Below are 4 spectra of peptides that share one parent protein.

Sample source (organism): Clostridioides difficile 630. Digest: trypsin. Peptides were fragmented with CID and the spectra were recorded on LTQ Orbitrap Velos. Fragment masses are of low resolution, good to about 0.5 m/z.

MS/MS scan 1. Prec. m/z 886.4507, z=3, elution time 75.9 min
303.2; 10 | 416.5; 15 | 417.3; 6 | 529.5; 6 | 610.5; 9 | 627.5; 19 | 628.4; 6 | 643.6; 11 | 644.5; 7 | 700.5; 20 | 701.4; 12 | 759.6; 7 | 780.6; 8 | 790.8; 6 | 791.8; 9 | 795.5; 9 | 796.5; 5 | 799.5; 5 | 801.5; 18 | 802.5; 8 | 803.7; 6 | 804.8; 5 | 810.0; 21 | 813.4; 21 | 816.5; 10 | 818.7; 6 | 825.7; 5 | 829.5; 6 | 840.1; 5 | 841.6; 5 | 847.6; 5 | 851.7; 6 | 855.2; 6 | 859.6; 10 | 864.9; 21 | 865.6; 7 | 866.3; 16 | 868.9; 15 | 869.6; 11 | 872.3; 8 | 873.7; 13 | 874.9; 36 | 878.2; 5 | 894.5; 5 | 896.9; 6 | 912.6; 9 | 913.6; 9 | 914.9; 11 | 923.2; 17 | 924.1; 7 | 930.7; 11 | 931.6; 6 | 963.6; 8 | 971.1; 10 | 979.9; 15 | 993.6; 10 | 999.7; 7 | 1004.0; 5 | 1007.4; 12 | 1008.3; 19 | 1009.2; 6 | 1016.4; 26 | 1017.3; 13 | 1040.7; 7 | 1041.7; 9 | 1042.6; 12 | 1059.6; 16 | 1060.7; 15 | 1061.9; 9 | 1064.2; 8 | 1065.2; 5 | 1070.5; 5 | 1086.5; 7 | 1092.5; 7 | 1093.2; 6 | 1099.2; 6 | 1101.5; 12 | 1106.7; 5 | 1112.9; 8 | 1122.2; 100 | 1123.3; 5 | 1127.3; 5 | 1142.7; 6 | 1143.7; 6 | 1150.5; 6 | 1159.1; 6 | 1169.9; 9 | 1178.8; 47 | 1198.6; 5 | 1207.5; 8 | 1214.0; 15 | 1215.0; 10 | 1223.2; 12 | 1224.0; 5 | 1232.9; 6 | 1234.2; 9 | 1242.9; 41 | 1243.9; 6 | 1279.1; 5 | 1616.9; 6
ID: NVQDGISVVQTAEGSLEETGNILQR
Posterior probability: 0.99
Peak assignments:
* 303.2 = y2
* 529.5 = y4
* 643.6 = y5
* 700.5 = y6
* 801.5 = y7
* 930.7 = y8
* 1059.6 = y9
* 873.7 = y16^2+
* 923.2 = y17^2+
* 1016.4 = y19^2+
* 1101.5 = y21^2+
* 627.5 = b6
* 813.4 = b8
* 1040.7 = b10
* 979.9 = b19^2+
* 1008.3 = b20^2+
* 1041.7 = y9-H2O
* 1042.6 = y9-NH3
* 963.6 = y18-H2O^2+
* 795.5 = b8-H2O
* 894.5 = b9-H2O
* 912.6 = b9 or y8-H2O
* 628.4 = b6 isotope
* 802.5 = y7 isotope
* 931.6 = y8 isotope

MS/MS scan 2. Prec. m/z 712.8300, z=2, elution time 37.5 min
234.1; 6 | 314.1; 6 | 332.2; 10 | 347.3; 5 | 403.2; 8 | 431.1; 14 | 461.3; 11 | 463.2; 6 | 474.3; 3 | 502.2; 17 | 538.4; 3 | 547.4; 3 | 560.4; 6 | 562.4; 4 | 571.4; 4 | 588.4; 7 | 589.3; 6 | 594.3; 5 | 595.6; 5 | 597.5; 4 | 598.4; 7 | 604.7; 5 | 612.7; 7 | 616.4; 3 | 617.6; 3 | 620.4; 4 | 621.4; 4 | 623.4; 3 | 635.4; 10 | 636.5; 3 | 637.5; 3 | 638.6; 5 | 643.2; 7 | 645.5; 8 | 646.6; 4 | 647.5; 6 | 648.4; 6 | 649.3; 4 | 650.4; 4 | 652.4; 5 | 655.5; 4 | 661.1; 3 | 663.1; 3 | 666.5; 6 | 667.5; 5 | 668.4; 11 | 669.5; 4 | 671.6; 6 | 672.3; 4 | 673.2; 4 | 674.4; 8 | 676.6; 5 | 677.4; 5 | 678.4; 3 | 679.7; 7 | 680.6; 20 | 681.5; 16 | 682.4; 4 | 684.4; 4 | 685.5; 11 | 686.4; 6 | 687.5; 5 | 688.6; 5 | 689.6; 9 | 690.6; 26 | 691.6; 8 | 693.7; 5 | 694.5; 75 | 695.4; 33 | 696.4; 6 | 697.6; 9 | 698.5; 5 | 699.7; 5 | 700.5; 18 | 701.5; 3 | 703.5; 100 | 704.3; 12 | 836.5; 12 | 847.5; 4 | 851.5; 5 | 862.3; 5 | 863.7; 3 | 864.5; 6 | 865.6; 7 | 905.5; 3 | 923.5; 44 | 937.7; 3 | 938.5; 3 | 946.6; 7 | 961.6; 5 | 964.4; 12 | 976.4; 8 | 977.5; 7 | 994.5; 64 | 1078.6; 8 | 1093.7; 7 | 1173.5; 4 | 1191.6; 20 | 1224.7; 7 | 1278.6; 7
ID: DTDVASEM[Oxidation]VNLSK
Posterior probability: 0.99
Peak assignments:
* 234.1 = y2
* 347.3 = y3
* 461.3 = y4
* 560.4 = y5
* 836.5 = y7
* 923.5 = y8
* 994.5 = y9
* 1093.7 = y10
* 332.2 = b3
* 431.1 = b4
* 502.2 = b5
* 589.3 = b6
* 964.4 = b9
* 1078.6 = b10
* 1191.6 = b11
* 1278.6 = b12
* 905.5 = y8-H2O
* 314.1 = b3-H2O
* 1173.5 = b11-H2O
* 403.2 = a4
* 474.3 = a5
* 703.5 = parent-H2O^2+

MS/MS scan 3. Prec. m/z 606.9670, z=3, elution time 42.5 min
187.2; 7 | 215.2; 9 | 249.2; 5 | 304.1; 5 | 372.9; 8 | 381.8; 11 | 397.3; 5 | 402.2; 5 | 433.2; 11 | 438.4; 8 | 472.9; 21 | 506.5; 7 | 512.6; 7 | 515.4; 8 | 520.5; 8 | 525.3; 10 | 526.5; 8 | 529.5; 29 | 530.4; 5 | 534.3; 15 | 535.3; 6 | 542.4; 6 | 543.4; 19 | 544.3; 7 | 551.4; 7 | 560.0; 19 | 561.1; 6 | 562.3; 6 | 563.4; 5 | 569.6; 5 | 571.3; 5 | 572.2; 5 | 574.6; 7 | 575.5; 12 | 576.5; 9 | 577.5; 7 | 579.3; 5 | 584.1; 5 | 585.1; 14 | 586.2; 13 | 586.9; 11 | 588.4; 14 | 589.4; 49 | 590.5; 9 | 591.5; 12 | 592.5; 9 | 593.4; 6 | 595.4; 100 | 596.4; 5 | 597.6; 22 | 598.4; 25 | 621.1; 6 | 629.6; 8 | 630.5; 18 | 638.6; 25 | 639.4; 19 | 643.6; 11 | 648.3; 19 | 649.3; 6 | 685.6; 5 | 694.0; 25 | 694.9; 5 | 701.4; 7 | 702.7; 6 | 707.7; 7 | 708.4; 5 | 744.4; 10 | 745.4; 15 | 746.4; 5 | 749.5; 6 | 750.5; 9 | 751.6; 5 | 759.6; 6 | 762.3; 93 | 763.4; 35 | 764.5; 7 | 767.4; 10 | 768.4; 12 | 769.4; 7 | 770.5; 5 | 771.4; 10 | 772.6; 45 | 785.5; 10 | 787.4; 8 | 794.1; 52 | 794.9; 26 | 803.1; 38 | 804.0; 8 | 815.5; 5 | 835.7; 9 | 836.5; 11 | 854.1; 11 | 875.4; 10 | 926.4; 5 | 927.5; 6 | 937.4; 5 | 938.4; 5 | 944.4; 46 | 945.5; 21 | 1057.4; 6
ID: TLSLQSANEINNTEER
Posterior probability: 0.99
Peak assignments:
* 304.1 = y2
* 433.2 = y3
* 534.3 = y4
* 648.3 = y5
* 762.3 = y6
* 381.8 = y6^2+
* 875.4 = y7
* 438.4 = y7^2+
* 560.0 = y9^2+
* 595.4 = y10^2+
* 759.6 = y13^2+
* 803.1 = y14^2+
* 215.2 = b2
* 543.4 = b5
* 701.4 = b7
* 815.5 = b8
* 944.4 = b9
* 472.9 = b9^2+
* 529.5 = b10^2+
* 643.6 = b12^2+
* 744.4 = y6-H2O
* 745.4 = y6-NH3
* 794.1 = y14-H2O^2+
* 397.3 = b4-H2O
* 525.3 = b5-H2O
* 520.5 = b10-H2O^2+
* 187.2 = a2
* 515.4 = a5
* 694.0 = b13^2+ or y12-H2O^2+
* 535.3 = y4 isotope
* 544.3 = b5 isotope
* 649.3 = y5 isotope
* 746.4 = y6-NH3 isotope
* 763.4 = y6 isotope
* 945.5 = b9 isotope

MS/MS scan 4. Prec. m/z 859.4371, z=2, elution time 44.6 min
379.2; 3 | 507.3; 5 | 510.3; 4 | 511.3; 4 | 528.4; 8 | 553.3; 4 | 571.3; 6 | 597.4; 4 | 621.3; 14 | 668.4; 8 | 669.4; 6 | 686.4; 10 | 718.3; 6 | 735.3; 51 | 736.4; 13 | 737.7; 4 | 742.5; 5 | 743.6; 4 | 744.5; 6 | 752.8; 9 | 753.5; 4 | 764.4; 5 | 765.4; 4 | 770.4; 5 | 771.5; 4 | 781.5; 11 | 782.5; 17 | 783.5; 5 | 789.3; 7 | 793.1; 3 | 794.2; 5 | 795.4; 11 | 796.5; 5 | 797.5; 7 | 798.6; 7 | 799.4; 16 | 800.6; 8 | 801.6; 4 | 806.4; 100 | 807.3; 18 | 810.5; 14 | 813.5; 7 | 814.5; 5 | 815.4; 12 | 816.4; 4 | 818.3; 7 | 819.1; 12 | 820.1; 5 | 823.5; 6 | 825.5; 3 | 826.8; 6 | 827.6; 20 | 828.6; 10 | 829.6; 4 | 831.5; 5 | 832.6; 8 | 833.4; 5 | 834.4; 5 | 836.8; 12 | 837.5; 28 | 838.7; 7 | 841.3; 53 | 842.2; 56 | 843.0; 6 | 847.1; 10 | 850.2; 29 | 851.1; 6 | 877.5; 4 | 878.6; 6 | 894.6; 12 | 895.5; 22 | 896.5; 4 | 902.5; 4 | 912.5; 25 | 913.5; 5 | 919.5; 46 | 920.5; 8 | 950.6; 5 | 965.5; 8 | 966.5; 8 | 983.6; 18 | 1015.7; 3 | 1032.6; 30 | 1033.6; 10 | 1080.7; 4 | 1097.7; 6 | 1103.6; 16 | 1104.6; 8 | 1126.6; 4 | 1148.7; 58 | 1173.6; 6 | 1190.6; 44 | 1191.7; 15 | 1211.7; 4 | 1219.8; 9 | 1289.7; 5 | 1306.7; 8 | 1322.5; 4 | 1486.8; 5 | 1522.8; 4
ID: VNTNVSALIANNQM[Oxidation]GR
Posterior probability: 0.99
Peak assignments:
* 379.2 = y3
* 507.3 = y4
* 621.3 = y5
* 735.3 = y6
* 806.4 = y7
* 919.5 = y8
* 1032.6 = y9
* 1103.6 = y10
* 1190.6 = y11
* 1289.7 = y12
* 528.4 = b5
* 686.4 = b7
* 799.4 = b8
* 912.5 = b9
* 983.6 = b10
* 1097.7 = b11
* 1211.7 = b12
* 718.3 = y6-NH3
* 789.3 = y7-NH3
* 902.5 = y8-NH3
* 1173.6 = y11-NH3
* 510.3 = b5-H2O
* 511.3 = b5-NH3
* 597.4 = b6-H2O
* 668.4 = b7-H2O
* 781.5 = b8-H2O
* 782.5 = b8-NH3
* 894.6 = b9-H2O
* 895.5 = b9-NH3
* 965.5 = b10-H2O
* 1080.7 = b11-NH3
* 736.4 = y6 isotope
* 783.5 = b8-NH3 isotope
* 800.6 = b8 isotope
* 807.3 = y7 isotope
* 896.5 = b9-NH3 isotope
* 913.5 = b9 isotope
* 920.5 = y8 isotope
* 1033.6 = y9 isotope
* 1104.6 = y10 isotope
* 1191.7 = y11 isotope

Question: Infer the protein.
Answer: Flagellin (fliC, Q18CX7).

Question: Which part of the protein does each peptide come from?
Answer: VNTNVSALIANNQMGR (3-18), NVQDGISVVQTAEGSLEETGNILQR (65-89), TLSLQSANEINNTEER (92-107), DTDVASEMVNLSK (251-263).

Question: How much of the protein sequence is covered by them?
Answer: They cover 24% of the protein, 70 of its 290 residues.